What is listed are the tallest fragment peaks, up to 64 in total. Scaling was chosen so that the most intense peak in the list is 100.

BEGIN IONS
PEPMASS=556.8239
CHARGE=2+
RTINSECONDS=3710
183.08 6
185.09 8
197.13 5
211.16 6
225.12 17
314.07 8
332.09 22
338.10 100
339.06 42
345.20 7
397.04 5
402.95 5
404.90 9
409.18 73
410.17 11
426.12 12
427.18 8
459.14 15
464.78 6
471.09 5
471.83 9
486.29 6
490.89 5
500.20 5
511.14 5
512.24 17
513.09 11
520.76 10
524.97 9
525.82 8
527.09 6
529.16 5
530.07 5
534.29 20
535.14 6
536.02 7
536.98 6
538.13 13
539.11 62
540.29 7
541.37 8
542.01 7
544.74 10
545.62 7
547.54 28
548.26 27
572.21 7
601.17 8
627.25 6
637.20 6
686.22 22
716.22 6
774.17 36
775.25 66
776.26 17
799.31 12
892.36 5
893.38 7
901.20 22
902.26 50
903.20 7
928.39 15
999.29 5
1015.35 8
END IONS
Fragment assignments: {"y3 +AVR": 345.20, "y4 +N": 459.14, "y5 +L": 572.21, "y6 +N": 686.22, "y7 +L": 799.31, "y8 +E": 928.39, "y8^2+": 464.78, "y9 +A": 999.29, "y9^2+": 500.20, "b2 +IA": 185.09, "b3 +E": 314.07, "b5 +LN": 541.37, "b4-H2O": 409.18, "b6-NH3": 637.20, "precursor-H2O^2+": 547.54, "b4-H2O M+1": 410.17}
Best match: IAELNLNAVR [very high]
Modified residues: none | Calculated mass: 1111.6350 Da | Precursor mass error: -1.5 ppm | Explained intensity: 24% | Protein match: 5'-methylthioadenosine/S-adenosylhomocysteine nucleosidase (mtnN, P0AF14) | Location: 133-142 | Protein's organism: Escherichia coli | Precursor neutral mass: 1111.633 Da | Specificity: one end was not made by the enzyme

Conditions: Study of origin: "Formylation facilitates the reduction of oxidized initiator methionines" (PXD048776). Species: Escherichia coli. Experimental condition: method: C18 nanoLC, Orbitrap Fusion Lumos, positive mode, DDA CID. Proteins were subjected to digestion with trypsin. Fragmentation | CID. Fragments were measured at unit resolution, so match them within 0.5 m/z.